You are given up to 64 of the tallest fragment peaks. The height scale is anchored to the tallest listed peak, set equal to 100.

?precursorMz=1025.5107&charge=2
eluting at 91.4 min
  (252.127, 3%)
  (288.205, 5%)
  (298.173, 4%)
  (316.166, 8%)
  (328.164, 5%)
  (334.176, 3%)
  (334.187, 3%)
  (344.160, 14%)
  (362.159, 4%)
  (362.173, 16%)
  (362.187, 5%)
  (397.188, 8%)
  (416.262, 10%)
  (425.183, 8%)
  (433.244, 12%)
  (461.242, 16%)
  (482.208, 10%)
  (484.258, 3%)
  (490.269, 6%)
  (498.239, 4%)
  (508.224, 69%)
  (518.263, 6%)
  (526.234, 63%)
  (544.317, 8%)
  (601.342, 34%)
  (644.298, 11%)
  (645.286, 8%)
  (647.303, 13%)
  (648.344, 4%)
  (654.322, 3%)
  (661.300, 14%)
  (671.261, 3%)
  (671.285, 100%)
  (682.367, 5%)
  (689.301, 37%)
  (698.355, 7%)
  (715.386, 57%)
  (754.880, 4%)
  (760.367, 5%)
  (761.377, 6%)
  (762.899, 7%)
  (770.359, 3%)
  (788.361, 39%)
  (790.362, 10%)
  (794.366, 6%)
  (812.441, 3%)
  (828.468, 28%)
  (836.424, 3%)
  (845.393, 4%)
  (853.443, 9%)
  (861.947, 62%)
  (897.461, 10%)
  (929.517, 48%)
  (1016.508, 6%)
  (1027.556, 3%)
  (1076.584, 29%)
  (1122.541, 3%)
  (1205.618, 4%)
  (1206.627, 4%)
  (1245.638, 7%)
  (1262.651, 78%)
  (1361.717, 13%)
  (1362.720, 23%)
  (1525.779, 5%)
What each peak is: 671.285 b(6)-18; 1262.651 y(11); 508.224 b(5)-18; 526.234 b(5); 861.947 y(15)(2+); 715.386 y(6); 929.517 y(8); 788.361 b(7); 689.301 b(6); 601.342 y(5); 1076.584 y(9); 828.468 y(7); 461.242 PTYV internal; 362.173 PTY internal; 344.160 PTY-18 internal; 661.300 a(6); 1361.717 y(12); 647.303 PTYVGE internal; 897.461 y(16)(2+); 416.262 y(3); 853.443 y(15)-17(2+); 544.317 y(4); 397.188 a(4); 425.183 b(4); 698.355 y(6)-17; 762.899 y(13)(2+); 1245.638 y(11)-17; 1016.508 p-18(2+); 518.263 PTYVG internal; 760.367 a(7); 288.205 y(2); 1206.627 y(10) 13C; 498.239 a(5); 845.393 b(8); 1205.618 y(10); 770.359 b(7)-18
Top candidate: C[Pyro-carbamidomethyl]LAPTYVGEFTLNGQQLR
ID confidence: leaning
Lower-ranked matches: -
Observed mass: 2049.007 Da

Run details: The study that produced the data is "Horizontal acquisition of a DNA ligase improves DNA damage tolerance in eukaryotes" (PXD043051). Sample organism: Adineta vaga. Recorded for this sample: material: whole animal soluble protein extract. Proteins were proteolysed with trypsin. Recorded on timsTOF Pro.